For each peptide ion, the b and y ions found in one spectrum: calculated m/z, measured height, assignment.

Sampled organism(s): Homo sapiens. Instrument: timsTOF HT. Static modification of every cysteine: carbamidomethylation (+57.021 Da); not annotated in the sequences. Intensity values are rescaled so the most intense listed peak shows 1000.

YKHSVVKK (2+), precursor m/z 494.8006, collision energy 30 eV
292.17(469) "b2"
374.28(357) "y3"
429.22(1000) "b3"
473.34(275) "y4"
560.38(765) "y5"
615.32(316) "b5"
697.44(796) "y6"
714.39(571) "b6"
825.53(388) "y7"
842.49(337) "b7"

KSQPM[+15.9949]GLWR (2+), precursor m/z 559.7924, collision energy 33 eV
344.19(609) "b3"
361.20(815) "y2"
531.30(500) "y4"
678.34(435) "y5"
775.39(1000) "y6"
990.48(489) "y8"

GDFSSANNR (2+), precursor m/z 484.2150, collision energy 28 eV
289.16(60) "y2"
320.12(48) "b3"
403.20(119) "y3"
407.16(34) "b4"
474.24(178) "y4"
494.19(7) "b5"
561.27(478) "y5"
565.23(8) "b6"
648.31(1000) "y6"
679.27(13) "b7"
795.37(155) "y7"
910.40(7) "y8"

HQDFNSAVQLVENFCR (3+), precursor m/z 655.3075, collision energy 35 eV
266.12(400) "b2"
298.63(548) "y4++"
335.15(536) "y2"
365.15(510) "b6++"
381.15(213) "b3"
450.20(374) "b8++"
482.22(200) "y3"
514.23(374) "b9++"
528.22(323) "b4"
570.78(471) "b10++"
596.26(213) "y4"
642.26(497) "b5"
725.30(1000) "y5"
729.30(445) "b6"
800.33(426) "b7"
824.37(877) "y6"
899.40(445) "b8"
937.46(226) "y7"
1027.46(387) "b9"
1065.51(400) "y8"
1140.54(562) "b10"
1164.58(361) "y9"

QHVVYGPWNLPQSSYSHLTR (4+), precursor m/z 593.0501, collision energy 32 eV
266.12(686) "b2"
388.71(1000) "y6++"
464.26(543) "b4"
588.29(814) "y10++"
613.34(686) "y5"
627.32(600) "b5"
684.35(986) "b6"
776.40(914) "y6"
863.44(371) "y7"
950.47(686) "y8"

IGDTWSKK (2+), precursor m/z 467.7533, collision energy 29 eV
275.21(299) "y2"
286.14(299) "b3"
362.24(321) "y3"
548.32(336) "y4"
649.37(591) "y5"
764.39(861) "y6"
788.39(336) "b7"
821.42(1000) "y7"

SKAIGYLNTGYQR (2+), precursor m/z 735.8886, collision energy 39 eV
216.13(773) "b2"
287.17(454) "b3"
303.18(647) "y2"
400.26(353) "b4"
466.24(244) "y3"
523.26(832) "y4"
624.31(580) "y5"
733.42(353) "b7"
738.35(1000) "y6"
851.44(471) "y7"
1014.50(555) "y8"
1071.52(353) "y9"
1168.60(454) "b11"
1184.61(311) "y10"
1255.64(437) "y11"

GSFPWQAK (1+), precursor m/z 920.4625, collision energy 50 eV
218.15(58) "y2"
292.13(49) "b3"
346.21(176) "y3"
389.18(146) "b4"
532.29(173) "y4"
575.26(177) "b5"
629.34(1000) "y5"
703.32(302) "b6"
774.36(405) "b7"
776.41(970) "y6"
863.44(157) "y7"

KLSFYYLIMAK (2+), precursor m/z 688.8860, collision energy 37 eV
242.19(393) "b2"
329.22(236) "b3"
349.19(366) "y3"
462.27(1000) "y4"
476.29(230) "b4"
575.36(843) "y5"
639.35(293) "b5"
738.42(534) "y6"
802.41(325) "b6"
901.49(513) "y7"
915.50(592) "b7"
1028.58(445) "b8"
1048.55(241) "y8"
1135.59(330) "y9"
1159.62(456) "b9"
1248.67(230) "y10"

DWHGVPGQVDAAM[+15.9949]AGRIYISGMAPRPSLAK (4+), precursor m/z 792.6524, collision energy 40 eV
439.17(490) "b3"
439.20(259) "b8++"
496.19(490) "b4"
515.32(308) "y5"
546.25(482) "b10++"
581.77(636) "b11++"
595.26(315) "b5"
692.32(231) "b6"
749.34(294) "b7"
768.47(266) "y7"
832.88(231) "b16++"
839.51(497) "y8"
858.98(455) "y16++"
877.40(287) "b8"
889.43(203) "b17++"
968.02(371) "y18++"
976.46(217) "b9"
1003.54(699) "y19++"
1027.57(175) "y10"
1039.06(280) "y20++"
1096.57(1000) "y21++"
1114.60(406) "y11"
1146.10(434) "y22++"
1227.69(217) "y12"
1238.64(315) "y24++"
1287.17(385) "y25++"

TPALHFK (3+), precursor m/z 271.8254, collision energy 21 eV
294.18(833) "y2"
383.23(1000) "b4"
431.24(800) "y3"
544.32(433) "y4"
615.36(783) "y5"

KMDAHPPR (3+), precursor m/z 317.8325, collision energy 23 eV
253.65(314) "y4++"
272.17(636) "y2"
369.22(1000) "y3"
375.17(307) "b3"
412.20(314) "y7++"
446.21(371) "b4"
506.28(386) "y4"
577.32(371) "y5"
583.27(407) "b5"
692.35(893) "y6"

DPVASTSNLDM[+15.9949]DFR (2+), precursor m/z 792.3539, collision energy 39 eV
213.09(330) "b2"
322.19(625) "y2"
383.19(1000) "b4"
437.21(1000) "y3"
470.22(393) "b5"
584.25(581) "y4"
658.30(438) "b7"
699.28(607) "y5"
812.36(536) "y6"
885.43(393) "b9"
926.40(402) "y7"
1013.44(366) "y8"
1114.48(455) "y9"
1201.52(348) "y10"
1272.55(554) "y11"